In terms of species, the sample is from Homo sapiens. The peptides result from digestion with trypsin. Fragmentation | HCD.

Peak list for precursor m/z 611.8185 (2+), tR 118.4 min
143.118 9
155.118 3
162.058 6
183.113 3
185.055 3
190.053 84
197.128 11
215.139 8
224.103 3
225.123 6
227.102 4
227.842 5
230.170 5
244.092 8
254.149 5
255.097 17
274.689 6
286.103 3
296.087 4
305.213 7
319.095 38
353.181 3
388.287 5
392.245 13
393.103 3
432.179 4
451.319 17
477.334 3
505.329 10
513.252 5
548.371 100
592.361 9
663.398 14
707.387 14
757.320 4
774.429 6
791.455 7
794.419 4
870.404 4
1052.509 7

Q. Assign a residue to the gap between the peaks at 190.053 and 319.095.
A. The two peaks differ by 129.042; this matches glutamate (E), residue mass 129.043.

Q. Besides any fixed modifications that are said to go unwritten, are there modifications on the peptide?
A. Yes. Reportable: acetylation on the N-terminus, oxidation on M1 and a TMTpro tag on K7.

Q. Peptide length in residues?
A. Peptide length = 7 residues.

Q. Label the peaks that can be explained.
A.
451.32 y1
548.37 y2
663.40 y3
791.46 y4
190.05 b1
319.10 b2
432.18 b3
774.43 y4-NH3
255.10 b2-CH4SO
162.06 a1
244.09 internal QD
305.21 tag ion

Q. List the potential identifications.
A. (ac)-M(ox)ELQDPK(tmtpro) (near certain, 99%)